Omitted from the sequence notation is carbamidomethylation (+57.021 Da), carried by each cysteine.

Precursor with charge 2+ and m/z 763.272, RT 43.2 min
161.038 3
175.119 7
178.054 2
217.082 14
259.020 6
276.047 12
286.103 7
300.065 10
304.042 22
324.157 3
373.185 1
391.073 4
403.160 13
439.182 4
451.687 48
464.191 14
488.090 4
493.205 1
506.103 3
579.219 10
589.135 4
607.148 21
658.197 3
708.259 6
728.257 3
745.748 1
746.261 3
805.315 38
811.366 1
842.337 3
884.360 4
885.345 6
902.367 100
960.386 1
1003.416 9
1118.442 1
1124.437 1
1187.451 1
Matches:
* CCSDTPPEDCER 99%
Elemental formula: C56H88N18O26S3
Monoisotopic mass: 1524.5279 Da
Observed mass: 1524.529 Da
Order taken from the database: C1-S3, C10-E11
Annotation: 175.119 is y1+, 217.082 is internal DT, 324.157 is internal PPE, 403.160 is y6++, 439.182 is internal PPED, 451.687 is y7++, 464.191 is y3+, 493.205 is y8-H2O++, 579.219 is y4+, 708.259 is y5+, 728.257 is internal PPEDCE, 805.315 is y6+, 884.360 is y7-H2O+, 885.345 is y7-NH3+, 902.367 is y7+, 1003.416 is y8+, 1118.442 is y9+

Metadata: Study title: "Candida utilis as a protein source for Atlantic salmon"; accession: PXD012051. The sample was prepared from Salmo salar. Plasma diluted to 40 µg protein, in-solution trypsin digestion, ZipTip C18 cleanup; nanoLC on 50 cm Acclaim PepMap C18 coupled to Q Exactive, DDA top-10 HCD, label-free MS1 quantification with MaxQuant. Experimental condition: material: blood plasma. Protein digestion was performed with trypsin. Data were collected on Q Exactive.